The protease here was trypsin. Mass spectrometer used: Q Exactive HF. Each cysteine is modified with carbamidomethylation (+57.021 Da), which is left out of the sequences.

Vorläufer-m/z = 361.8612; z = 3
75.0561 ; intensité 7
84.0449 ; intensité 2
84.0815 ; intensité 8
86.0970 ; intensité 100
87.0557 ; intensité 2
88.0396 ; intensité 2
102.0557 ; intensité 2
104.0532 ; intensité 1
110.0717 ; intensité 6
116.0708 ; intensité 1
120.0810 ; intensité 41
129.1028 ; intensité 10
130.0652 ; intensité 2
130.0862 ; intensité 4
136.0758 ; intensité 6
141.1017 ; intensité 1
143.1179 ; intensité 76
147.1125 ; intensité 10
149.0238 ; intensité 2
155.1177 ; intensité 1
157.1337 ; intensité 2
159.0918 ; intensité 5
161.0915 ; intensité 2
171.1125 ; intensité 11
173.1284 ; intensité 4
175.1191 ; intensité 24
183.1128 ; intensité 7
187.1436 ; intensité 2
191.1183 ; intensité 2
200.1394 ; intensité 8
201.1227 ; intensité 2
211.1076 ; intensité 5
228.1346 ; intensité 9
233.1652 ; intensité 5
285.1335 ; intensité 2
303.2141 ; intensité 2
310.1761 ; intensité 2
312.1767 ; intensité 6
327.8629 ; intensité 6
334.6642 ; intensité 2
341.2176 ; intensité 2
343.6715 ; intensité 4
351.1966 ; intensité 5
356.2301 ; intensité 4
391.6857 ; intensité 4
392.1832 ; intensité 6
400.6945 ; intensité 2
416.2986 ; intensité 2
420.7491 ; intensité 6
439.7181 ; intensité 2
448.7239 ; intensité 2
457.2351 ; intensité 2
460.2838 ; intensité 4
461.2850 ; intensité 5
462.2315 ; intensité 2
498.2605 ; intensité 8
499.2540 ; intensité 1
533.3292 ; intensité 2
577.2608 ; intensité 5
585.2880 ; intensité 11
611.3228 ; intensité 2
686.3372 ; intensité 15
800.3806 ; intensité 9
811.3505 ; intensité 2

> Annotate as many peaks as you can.
175.1191: y1
312.1767: y2
498.2605: y3
585.2880: y4
686.3372: y5
343.6715: y5++
800.3806: y6
400.6945: y6++
457.2351: y7++
171.1125: b2
334.6642: y5-H2O++
391.6857: y6-H2O++
392.1832: y6-NH3++
448.7239: y7-NH3++
143.1179: a2
200.1394: int LN-CO
228.1346: int LN
341.2176: int ILN
86.0970: immonium L/I
87.0557: immonium N
110.0717: immonium H
159.0918: immonium W

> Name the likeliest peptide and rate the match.
GILNTSWHR (confident, 99%)

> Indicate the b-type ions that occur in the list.
b2.

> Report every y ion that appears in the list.
y1, y2, y3, y4, y5, y6 and y7.

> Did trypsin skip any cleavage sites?
No site was missed.